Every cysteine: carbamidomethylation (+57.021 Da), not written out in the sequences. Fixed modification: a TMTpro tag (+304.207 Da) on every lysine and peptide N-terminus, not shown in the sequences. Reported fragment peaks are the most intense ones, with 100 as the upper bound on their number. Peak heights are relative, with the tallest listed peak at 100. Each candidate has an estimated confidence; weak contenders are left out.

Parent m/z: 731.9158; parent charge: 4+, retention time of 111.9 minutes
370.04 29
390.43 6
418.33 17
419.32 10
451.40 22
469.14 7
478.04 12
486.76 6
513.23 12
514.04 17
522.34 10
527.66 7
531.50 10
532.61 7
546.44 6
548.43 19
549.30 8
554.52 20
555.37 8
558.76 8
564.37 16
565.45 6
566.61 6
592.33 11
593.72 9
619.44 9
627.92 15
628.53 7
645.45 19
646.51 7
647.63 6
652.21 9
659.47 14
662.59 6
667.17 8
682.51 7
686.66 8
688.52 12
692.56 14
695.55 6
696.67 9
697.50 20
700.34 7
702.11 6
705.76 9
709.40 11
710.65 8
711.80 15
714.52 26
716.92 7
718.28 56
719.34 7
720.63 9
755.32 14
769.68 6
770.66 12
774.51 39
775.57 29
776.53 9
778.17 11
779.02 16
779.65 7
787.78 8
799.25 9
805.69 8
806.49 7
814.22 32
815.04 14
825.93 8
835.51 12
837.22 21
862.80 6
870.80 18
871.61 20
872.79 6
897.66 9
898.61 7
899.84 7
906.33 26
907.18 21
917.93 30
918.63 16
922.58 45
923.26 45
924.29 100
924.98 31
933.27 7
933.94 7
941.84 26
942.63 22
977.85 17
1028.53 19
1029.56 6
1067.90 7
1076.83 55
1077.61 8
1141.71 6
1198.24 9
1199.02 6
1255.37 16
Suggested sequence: IINEPTAAAIAYGLDRTGKGER (prob. 99%)
Modifications: only the fixed ones
Calculated monoisotopic mass: 2923.6376 Da
Backbone bonds with an ion: 11 of 21
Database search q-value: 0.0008
Organism: Homo sapiens
Neutral mass: 2923.634 Da
Residues whose order the peaks leave open: T6-A7, A11-D15, R16-E21
Marked peaks:
- a1, 390.43
- b1, 418.33
- b2, 531.50
- y7²⁺, 554.52
- b3, 645.45
- b3 M+1, 646.51
- b4, 774.51
- y12²⁺, 814.22
- y13²⁺, 870.80
- b5, 871.61
- b5 M+1, 872.79
- y14²⁺, 906.33
- b21³⁺, 917.93
- y15²⁺, 941.84

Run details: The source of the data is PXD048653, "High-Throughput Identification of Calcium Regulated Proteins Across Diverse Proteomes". The analysed material came from Homo sapiens. The sample: strain: HEK293T; material: cell lysate, soluble fraction after heating; treatment: thermal gradient 42-62 °C (PISA); fraction: 2. Cleavage enzyme: trypsin. The fragmentation method was CID, and the measurements were made on Orbitrap Eclipse. Fragment m/z values are accurate only to about 0.5.